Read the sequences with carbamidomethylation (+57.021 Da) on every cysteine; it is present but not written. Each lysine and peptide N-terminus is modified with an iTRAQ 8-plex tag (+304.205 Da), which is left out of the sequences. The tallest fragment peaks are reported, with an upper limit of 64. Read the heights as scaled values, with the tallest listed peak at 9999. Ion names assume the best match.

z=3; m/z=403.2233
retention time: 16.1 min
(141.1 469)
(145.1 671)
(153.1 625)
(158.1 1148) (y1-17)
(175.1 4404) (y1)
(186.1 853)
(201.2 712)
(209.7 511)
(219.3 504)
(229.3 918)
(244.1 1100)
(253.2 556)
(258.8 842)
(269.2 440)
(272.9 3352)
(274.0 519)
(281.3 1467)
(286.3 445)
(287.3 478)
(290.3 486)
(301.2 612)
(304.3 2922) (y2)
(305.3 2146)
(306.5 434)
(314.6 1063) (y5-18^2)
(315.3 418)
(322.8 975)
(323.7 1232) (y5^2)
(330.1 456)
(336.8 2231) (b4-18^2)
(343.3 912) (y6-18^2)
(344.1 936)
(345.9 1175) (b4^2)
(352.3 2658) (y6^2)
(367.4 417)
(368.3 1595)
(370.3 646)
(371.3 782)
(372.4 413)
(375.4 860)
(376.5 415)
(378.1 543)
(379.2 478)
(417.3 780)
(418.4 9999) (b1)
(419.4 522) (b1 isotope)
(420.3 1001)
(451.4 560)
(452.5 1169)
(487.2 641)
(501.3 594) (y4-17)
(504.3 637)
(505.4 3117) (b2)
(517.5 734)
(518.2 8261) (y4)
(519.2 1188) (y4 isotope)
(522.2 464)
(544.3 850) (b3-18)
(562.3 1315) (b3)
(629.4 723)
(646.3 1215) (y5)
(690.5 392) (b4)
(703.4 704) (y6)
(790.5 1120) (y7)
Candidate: LSGQDVER (almost certain)
Molecular formula: C43[13C]7H86N15[15N]O18
Theoretical neutral mass: 1206.6511 Da
Intensity explained: 58%
Cleavages seen: 6 of 7
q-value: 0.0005
Precursor neutral mass: 1206.648 Da
Residues whose order the peaks leave open: D5-V6

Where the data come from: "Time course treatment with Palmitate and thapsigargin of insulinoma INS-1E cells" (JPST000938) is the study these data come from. The sample material stems from Rattus rattus. The protease used was trypsin. MS/MS on LTQ Orbitrap Velos, fragmentation by CID. Expect fragment mass errors of up to 0.5 m/z.